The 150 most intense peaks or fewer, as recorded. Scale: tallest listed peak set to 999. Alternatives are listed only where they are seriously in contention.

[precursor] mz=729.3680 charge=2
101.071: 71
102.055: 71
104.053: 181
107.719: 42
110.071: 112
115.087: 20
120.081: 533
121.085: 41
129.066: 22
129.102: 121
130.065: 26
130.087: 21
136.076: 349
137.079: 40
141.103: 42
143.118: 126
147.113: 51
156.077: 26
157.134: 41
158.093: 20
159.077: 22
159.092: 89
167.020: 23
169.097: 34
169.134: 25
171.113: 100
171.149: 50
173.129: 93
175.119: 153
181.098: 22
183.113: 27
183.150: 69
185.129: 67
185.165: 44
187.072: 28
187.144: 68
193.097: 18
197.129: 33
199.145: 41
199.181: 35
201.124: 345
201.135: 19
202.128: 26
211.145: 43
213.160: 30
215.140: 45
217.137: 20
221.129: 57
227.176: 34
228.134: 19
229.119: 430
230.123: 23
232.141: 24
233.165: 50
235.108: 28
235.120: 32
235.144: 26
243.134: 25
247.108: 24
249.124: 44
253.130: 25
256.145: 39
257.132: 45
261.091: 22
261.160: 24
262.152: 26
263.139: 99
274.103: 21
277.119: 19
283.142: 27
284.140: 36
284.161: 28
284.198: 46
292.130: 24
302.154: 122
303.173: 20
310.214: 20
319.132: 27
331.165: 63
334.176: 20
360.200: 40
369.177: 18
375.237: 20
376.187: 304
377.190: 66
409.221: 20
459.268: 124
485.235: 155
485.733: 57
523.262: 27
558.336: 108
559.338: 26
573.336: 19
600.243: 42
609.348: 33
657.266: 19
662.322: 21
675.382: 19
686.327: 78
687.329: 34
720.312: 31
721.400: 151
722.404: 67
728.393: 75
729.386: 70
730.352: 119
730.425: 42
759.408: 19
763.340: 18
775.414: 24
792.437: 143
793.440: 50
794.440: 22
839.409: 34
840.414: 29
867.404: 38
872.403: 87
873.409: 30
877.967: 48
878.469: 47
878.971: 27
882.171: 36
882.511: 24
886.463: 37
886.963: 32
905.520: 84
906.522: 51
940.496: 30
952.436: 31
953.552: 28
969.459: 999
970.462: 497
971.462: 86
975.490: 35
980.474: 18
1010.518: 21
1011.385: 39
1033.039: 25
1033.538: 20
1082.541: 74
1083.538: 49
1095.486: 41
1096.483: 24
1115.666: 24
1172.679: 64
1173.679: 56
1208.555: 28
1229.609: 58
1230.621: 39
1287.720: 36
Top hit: no confident match
Precursor neutral mass: 1456.721 Da

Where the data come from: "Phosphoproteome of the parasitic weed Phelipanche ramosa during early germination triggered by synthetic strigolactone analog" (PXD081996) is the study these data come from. The study examines protein phosphorylation changes in conditioned seeds of the root parasitic weed branched broomrape during early germination induced by the synthetic strigolactone analog rac-GR24. Conditioned seeds were treated with GR24 or water for 30 min and 6 h, and peptides before and after phosphopeptide enrichment were profiled. Only one run is deposited here. Phenol protein extraction with phosphatase inhibitors, SP3 trypsin digestion, TiO2 phosphopeptide enrichment; nanoLC (PepMap Neo C18, 120 min gradient) on Orbitrap Exploris 240, data-dependent HCD, label-free. Recorded for this sample: organism: Phelipanche ramosa; material: seeds. The sample was digested using trypsin. Fragmentation by HCD; spectra measured on Orbitrap Exploris 240.